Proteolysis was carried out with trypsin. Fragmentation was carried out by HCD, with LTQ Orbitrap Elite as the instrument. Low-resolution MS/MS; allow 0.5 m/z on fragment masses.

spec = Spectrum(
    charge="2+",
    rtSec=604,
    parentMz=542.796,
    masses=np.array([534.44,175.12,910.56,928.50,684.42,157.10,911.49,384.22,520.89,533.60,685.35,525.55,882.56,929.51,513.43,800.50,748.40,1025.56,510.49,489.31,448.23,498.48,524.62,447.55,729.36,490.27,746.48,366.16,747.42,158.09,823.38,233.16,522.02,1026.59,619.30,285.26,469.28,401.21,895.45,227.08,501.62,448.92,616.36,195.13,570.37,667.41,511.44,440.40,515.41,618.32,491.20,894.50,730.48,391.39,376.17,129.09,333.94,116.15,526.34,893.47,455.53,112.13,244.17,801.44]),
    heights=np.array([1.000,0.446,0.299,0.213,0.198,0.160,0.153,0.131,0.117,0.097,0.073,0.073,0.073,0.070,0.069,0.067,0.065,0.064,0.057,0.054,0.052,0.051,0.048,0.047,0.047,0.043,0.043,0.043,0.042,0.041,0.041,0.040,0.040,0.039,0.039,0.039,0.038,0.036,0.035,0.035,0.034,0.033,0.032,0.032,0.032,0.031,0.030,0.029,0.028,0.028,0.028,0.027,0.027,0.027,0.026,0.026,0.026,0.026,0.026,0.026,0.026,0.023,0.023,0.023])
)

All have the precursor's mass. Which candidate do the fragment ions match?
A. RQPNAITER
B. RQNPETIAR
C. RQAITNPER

C. Matched fragment ions of the b and y series: 8 for A, 7 for B and 14 for C.

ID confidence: 0.99
Peak annotations: 175.12 y1 | 910.56 b8 | 928.50 y8 | 684.42 b6 | 157.10 y1-H2O | 384.22 y3-NH3 | 533.60 precursor-H2O^2+ | 685.35 b6 isotope | 929.51 y8 isotope | 800.50 y7 | 729.36 y6 | 285.26 b2 | 469.28 b4 | 401.21 y3 | 616.36 y5 | 570.37 b5 | 667.41 b6-NH3 | 730.48 y6 isotope | 129.09 a1 | 893.47 b8-NH3 | 801.44 y7 isotope